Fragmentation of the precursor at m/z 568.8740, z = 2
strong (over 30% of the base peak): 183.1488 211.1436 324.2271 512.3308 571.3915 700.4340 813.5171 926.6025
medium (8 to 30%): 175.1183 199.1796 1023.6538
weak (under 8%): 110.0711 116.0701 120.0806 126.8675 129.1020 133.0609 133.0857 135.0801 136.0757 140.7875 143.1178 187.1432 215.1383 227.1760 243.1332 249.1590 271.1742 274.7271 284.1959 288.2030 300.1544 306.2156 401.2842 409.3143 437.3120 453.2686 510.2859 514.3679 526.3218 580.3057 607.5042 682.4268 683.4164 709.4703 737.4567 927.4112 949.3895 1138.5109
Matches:
- LPLLEGLILR, 99%
PTMs: none
Precursor error: +0.5 ppm
Observed mass: 1135.733 Da
Order taken from the database: none
Fragment matches:
ion	m/z
y1	175.1183
a2	183.1488
int. LL-CO	199.1796
b2	211.1436
int. LE-CO	215.1383
int. LL	227.1760
int. LE	243.1332
y2-NH3	271.1742
int. GLI	284.1959
y2	288.2030
int. LEG	300.1544
b3-H2O	306.2156
b3	324.2271
y3	401.2842
a4	409.3143
b4	437.3120
int. PLLE	453.2686
y9++	512.3308
y4	514.3679
y5	571.3915
y6-H2O	682.4268
y6	700.4340
y7	813.5171
y8	926.6025
y9	1023.6538

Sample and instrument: Proteins were subjected to digestion with trypsin. Measured on Q Exactive (HCD).